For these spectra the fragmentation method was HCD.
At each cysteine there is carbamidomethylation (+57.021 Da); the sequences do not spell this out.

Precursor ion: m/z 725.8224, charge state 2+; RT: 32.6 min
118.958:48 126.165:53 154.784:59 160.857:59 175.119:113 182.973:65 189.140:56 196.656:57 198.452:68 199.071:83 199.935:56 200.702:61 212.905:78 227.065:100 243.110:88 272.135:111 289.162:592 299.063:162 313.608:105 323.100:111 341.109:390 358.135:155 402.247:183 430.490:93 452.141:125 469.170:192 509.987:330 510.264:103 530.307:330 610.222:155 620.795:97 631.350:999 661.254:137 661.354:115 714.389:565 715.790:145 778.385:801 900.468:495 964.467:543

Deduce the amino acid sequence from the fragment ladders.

Precursor at m/z 725.8224 and 2+, hence neutral mass 1449.630 Da.

Start at 19.018 (water plus a proton) and follow the y series from the C-terminus:
y1 175.119: +156.101 = R
y2 289.162: +114.043 = N
y3 402.247: +113.085 = L/I
y4 530.307: +128.060 = Q
y5 631.350: +101.043 = T
y6 778.385: +147.035 = M(+15.99)
y7 964.467: +186.082 = W
Beyond the last y ion, up to the whole peptide (MH+): 486.17 = a stretch of undetermined residues

The steps fix [gap 486.17]WM[Oxidation]TQLNR, where a mass stands for residues that they leave open. L stands for leucine or isoleucine, which have the same mass.

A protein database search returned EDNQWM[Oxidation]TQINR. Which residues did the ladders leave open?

486.17: EDNQ, 486.171 by calculation
Peptide mass: 1449.631 Da (calculated).

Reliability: 99%
Labelled peaks: 175.119 -> y1, 227.065 -> b2-18, 243.110 -> int. NQ, 272.135 -> y2-17, 289.162 -> y2, 341.109 -> b3-18, 358.135 -> int. DNQ, 402.247 -> y3, 469.170 -> b4-18, 530.307 -> y4, 631.350 -> y5, 714.389 -> y6-64, 778.385 -> y6, 900.468 -> y7-64, 964.467 -> y7